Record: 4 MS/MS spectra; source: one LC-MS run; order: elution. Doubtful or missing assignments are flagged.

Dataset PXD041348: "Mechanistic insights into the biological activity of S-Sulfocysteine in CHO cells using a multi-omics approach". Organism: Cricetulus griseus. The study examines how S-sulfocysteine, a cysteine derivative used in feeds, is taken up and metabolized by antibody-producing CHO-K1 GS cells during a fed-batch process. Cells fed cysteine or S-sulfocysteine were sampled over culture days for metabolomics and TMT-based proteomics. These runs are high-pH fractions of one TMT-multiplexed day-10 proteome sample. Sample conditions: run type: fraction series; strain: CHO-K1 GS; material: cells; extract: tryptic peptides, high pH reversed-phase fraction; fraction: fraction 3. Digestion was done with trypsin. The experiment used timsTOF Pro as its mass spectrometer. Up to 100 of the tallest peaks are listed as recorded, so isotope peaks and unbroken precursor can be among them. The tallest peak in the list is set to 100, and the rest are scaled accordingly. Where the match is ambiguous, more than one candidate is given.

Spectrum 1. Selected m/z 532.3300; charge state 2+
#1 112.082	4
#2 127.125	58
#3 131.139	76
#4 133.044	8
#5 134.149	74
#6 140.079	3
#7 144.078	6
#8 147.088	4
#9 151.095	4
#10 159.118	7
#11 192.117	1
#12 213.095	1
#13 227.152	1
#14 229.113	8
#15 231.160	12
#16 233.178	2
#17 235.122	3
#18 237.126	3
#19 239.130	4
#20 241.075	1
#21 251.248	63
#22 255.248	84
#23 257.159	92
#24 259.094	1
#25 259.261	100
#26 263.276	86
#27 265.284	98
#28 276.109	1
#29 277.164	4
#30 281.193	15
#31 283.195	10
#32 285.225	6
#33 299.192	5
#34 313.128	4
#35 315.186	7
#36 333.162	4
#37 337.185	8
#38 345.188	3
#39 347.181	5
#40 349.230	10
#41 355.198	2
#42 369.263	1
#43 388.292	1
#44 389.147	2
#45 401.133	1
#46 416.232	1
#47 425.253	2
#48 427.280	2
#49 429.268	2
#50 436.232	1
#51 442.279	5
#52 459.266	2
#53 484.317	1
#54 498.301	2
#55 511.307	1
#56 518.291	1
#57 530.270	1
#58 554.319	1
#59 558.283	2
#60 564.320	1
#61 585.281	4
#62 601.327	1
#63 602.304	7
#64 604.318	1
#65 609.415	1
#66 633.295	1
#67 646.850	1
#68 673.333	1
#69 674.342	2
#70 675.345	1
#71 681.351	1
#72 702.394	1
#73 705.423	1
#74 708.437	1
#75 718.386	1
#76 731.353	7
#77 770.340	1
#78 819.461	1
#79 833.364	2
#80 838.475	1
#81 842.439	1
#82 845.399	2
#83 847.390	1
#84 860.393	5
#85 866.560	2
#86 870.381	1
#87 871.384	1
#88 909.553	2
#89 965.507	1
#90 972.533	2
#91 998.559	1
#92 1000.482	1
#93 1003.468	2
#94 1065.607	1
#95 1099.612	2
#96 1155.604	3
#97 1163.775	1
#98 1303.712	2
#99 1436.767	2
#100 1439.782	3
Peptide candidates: none found

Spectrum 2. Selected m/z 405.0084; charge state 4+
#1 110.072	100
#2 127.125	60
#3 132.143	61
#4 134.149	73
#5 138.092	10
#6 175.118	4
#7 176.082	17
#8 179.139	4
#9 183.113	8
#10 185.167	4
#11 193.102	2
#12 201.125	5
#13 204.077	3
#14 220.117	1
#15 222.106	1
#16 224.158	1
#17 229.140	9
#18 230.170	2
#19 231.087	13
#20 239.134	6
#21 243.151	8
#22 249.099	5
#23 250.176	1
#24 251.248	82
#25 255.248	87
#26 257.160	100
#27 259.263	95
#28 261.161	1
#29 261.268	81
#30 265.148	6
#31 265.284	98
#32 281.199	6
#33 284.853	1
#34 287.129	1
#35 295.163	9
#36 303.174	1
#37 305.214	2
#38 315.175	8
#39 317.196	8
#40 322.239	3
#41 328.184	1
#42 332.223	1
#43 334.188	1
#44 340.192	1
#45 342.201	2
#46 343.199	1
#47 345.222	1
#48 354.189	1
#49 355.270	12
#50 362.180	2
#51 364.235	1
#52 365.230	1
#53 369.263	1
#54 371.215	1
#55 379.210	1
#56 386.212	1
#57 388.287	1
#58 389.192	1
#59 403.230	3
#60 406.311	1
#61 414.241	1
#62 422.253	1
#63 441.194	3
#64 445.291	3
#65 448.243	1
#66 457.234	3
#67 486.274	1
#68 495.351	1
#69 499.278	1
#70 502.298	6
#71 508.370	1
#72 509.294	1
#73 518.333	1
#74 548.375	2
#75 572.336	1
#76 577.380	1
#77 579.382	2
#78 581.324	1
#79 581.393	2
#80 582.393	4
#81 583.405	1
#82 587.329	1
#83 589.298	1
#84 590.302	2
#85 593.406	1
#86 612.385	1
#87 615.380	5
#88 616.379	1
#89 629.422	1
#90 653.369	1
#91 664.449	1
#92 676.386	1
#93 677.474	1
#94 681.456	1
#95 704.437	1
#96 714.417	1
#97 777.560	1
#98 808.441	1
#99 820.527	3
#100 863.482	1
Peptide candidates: {"(tmtpro)-K(tmtpro)QHLVEVR": "weak"}
Annotation: 110.07 -> Imm-H; 127.13 -> reporter; 132.14 -> reporter; 134.15 -> reporter; 175.12 -> y1; 257.16 -> y2-NH3; 305.21 -> cleaved tag; 328.18 -> int(VEV); 342.20 -> int(LVE); 369.26 -> b1^2+; 379.21 -> int(QHL); 403.23 -> y3; 502.30 -> y4; 615.38 -> y5; 616.38 -> y5 isotope; 863.48 -> y7-NH3

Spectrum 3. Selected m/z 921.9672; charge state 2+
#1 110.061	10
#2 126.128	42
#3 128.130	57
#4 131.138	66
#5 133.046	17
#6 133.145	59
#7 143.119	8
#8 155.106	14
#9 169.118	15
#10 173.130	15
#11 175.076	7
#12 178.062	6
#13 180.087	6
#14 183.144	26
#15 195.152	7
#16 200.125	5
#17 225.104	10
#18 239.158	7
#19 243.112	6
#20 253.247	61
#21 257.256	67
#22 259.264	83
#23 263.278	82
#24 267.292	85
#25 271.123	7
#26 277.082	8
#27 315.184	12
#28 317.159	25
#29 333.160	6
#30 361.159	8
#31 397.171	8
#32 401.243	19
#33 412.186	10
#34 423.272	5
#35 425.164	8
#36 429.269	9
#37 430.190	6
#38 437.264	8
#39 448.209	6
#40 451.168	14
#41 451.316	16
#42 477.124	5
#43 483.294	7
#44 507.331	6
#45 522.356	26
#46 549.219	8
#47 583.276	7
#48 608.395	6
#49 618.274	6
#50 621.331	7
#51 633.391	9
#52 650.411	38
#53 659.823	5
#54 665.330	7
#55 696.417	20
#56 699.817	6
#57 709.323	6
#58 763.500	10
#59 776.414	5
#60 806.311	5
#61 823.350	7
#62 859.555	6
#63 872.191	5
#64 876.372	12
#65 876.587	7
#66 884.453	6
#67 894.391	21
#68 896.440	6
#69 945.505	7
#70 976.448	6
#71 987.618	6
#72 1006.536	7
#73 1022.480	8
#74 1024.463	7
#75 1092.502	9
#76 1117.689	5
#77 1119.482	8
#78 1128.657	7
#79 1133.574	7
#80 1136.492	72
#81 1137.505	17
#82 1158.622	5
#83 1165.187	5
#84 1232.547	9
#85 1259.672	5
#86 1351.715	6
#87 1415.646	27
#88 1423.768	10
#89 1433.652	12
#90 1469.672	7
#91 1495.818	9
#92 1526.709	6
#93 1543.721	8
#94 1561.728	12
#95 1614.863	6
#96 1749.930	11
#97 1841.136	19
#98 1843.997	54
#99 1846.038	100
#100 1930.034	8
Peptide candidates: no reliable match

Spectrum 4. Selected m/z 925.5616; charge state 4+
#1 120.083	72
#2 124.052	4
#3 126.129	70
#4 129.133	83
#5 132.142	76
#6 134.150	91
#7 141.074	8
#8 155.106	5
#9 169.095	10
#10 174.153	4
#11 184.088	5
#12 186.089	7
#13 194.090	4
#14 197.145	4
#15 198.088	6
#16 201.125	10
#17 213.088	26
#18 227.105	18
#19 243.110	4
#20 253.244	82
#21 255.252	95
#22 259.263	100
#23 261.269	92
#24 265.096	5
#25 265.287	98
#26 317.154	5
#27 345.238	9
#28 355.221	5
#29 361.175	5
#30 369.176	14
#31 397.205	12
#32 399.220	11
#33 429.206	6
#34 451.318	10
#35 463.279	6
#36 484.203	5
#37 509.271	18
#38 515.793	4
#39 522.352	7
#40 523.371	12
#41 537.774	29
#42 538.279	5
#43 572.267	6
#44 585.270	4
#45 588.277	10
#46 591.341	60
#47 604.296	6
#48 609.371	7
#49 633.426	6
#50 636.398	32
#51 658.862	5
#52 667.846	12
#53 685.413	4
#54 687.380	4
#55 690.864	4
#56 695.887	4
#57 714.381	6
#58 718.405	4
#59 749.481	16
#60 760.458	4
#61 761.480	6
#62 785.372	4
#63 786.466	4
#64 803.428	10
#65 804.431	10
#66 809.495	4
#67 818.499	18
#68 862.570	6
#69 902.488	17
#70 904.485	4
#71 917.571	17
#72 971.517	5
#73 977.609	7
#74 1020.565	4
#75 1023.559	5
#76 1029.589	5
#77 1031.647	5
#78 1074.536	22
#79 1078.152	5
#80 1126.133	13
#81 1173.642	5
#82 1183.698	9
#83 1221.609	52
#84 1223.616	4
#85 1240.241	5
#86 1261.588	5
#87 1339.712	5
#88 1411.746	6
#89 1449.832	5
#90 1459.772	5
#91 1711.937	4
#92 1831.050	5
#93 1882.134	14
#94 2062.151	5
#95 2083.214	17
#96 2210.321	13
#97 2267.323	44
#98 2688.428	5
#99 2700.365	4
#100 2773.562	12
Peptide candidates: unassigned